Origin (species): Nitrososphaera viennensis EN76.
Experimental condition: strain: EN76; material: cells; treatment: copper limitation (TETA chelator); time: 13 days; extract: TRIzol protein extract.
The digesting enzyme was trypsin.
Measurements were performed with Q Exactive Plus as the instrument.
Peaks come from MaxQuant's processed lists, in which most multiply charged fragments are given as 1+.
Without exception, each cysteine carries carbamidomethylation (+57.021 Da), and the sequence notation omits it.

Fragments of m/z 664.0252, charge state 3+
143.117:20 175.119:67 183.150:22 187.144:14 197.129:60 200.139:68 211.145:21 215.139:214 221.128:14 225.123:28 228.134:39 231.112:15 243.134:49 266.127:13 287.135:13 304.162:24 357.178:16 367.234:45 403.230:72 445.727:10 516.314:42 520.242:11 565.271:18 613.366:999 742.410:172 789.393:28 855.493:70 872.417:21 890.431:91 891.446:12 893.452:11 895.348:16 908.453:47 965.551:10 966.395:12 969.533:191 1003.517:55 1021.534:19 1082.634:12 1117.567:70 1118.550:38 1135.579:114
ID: ELGIEHQTINIEPIVER
Probability correct: 99%
Not ruled out: nothing close
Chemical formula: C87H144N24O29
Precursor mass error: +0.3 ppm
Matched intensity: 90%
Cleavages seen: 10 of 16
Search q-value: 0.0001
Protein match: NH(3)-dependent NAD(+) synthetase (nadE, A0A060HL98)
Organism: Nitrososphaera viennensis
Neutral mass: 1989.054 Da
Order not fixed by the main ion series: E1-L2, G3-T8
Fragment annotation: {"613.366": "y5", "215.139": "a2", "969.533": "y8", "742.410": "y6", "1135.579": "b10", "890.431": "b8-18", "403.230": "y3", "1117.567": "b10-18", "855.493": "y7", "200.139": "internal IN-28", "175.119": "y1", "1003.517": "b9-18", "243.134": "b2", "908.453": "b8", "516.314": "y4", "228.134": "internal IN", "1118.550": "b10-17", "225.123": "b2-18", "789.393": "b7-18", "304.162": "y2", "183.150": "internal PI-28", "211.145": "internal PI", "1021.534": "b9", "357.178": "internal NIE", "287.135": "y2-17", "266.127": "internal HQ"}